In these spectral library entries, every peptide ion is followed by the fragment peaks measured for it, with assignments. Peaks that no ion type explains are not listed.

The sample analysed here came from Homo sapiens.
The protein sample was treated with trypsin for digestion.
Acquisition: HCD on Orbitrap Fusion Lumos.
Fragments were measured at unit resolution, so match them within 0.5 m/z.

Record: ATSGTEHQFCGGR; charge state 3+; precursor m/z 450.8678
145.12	0.653 <a2>
155.10	0.212 <b2-H2O>
173.04	0.374 <b2>
175.07	0.196 <y1>
289.21	0.212 <y3>
342.68	0.663 <b7++>
392.22	0.255 <y4>
402.82	0.728 <y7++>
537.43	0.224 <y10-H2O++>
539.26	0.651 <y5>
540.28	0.234 <y5 13C>
546.39	0.500 <y10++>
589.69	1.000 <y11++>
640.25	0.227 <y12++>
667.29	0.642 <y6>
668.33	0.276 <y6 13C>
787.37	0.171 <y7-NH3>
804.33	0.377 <y7>
805.34	0.173 <y7 13C>
Reliability: 0.99

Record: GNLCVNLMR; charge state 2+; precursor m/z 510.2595
155.02	0.178 <b2-NH3>
172.09	0.694 <b2>
175.10	0.196 <y1>
289.14	0.166 <y2-NH3>
306.22	0.289 <y2>
533.27	0.372 <y4>
601.24	0.229 <b6>
632.34	0.689 <y5>
633.35	0.255 <y5 13C>
735.32	1.000 <y6>
736.33	0.472 <y6 13C>
848.38	0.336 <y7>
849.45	0.162 <y7 13C>
Reliability: 0.99